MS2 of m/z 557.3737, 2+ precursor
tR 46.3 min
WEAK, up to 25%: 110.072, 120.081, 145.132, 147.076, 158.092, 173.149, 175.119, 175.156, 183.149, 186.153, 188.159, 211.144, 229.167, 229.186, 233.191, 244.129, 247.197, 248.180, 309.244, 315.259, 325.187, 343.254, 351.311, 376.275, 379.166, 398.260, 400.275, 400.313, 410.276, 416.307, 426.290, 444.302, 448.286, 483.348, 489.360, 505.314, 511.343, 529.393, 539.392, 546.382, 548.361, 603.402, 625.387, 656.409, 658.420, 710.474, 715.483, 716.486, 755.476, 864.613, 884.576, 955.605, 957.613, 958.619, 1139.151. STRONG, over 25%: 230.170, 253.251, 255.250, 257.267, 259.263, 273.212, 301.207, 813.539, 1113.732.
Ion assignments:
230.170  cleaved tag
273.212  a1
301.207  b1
325.187  internal PLGG
376.275  y1
398.260  b2
483.348  a3
489.360  y2
511.343  b3
546.382  y3
603.402  y4
625.387  b5
716.486  y5
813.539  y6
1113.732  parent
Sequence: [TMT6plex]-APLGGLK[TMT6plex]
Confidence: 99%
PTMs: a TMT 6/10/11-plex tag on the N-terminus and a TMT 6/10/11-plex tag on K7
Monoisotopic mass: 1112.7323 Da
Precursor error: +0.5 ppm
Cleavages seen: 6 of 6
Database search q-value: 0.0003
Neutral mass: 1112.733 Da

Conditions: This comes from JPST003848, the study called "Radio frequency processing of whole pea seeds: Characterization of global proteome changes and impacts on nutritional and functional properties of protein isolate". Material from Lathyrus oleraceus subsp. oleraceus was analysed. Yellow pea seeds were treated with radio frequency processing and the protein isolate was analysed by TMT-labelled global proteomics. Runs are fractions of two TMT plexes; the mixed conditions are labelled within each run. Protease: trypsin. What were the spectra measured on? Q Exactive.